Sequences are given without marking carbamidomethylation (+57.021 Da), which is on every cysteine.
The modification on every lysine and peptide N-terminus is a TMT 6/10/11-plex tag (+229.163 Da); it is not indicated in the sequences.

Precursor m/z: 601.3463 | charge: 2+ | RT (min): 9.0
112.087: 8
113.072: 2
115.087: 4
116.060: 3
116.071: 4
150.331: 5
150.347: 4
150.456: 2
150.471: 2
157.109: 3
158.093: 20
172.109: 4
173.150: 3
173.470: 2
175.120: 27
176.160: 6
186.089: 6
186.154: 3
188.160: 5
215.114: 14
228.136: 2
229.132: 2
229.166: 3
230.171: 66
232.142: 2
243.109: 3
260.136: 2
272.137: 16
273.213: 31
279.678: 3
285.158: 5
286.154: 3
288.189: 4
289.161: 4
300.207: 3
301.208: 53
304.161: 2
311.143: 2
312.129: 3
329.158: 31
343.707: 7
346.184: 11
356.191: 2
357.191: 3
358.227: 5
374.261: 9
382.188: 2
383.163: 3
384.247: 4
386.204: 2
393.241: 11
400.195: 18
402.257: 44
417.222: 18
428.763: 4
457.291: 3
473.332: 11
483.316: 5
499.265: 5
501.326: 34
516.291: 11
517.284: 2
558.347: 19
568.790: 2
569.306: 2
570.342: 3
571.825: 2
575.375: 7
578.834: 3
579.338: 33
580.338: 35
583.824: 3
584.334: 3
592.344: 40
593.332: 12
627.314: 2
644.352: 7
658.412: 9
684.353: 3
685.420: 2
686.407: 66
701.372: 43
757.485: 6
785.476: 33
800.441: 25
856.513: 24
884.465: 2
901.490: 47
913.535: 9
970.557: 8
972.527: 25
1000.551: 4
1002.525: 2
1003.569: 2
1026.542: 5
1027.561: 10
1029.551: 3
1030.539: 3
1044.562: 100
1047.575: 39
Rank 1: ATVGQVAGGGR
P(correct): 0.99
PTMs: only the fixed ones; Monoisotopic mass: 1200.6778 Da; Precursor mass error: +0.2 ppm; Bond coverage: 10 of 10; From protein: Uncharacterized protein (CHLRE_12g535851v5, A0A2K3D552); Observed mass: 1200.678 Da; Stretches of unproven order: none
Labelled peaks: y1 at 175.120; y2 at 232.142; y3 at 289.161; y4 at 346.184; y5 at 417.222; y6 at 516.291; y7 at 644.352; y8 at 701.372; y9 at 800.441; y10 at 901.490; b1 at 301.208; b2 at 402.257; b3 at 501.326; b4 at 558.347; b5 at 686.407; b6 at 785.476; b7 at 856.513; b8 at 913.535; b9 at 970.557; y1-H2O at 157.109; y1-NH3 at 158.093; y2-NH3 at 215.114; y3-NH3 at 272.137; y4-NH3 at 329.158; y5-NH3 at 400.195; y6-NH3 at 499.265; y10-NH3 at 884.465; b2-H2O at 384.247; b3-H2O at 483.316; a1 at 273.213; a2 at 374.261; a3 at 473.332; a5 at 658.412; a6 at 757.485; prec-H2O 2+ at 592.344; GQ internal at 186.089; QV internal at 228.136; AGGG internal at 243.109; VGQ internal at 285.158; TVGQ internal at 386.204; Imm-R-NH3 at 112.087; cleaved tag at 230.171

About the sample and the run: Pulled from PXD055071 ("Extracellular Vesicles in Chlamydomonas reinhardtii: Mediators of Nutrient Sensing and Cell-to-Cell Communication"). Organism(s): Chlamydomonas reinhardtii. The study examines extracellular vesicles released by the green microalga Chlamydomonas reinhardtii at different growth stages and under nitrogen depletion. EV proteomes were compared across logarithmic growth, nitrogen depletion and plateau (stationary) stage cultures, each in triplicate. Conditions of this sample: material: extracellular vesicles from culture medium. The sample was digested using trypsin. Instrument: Orbitrap Fusion, HCD.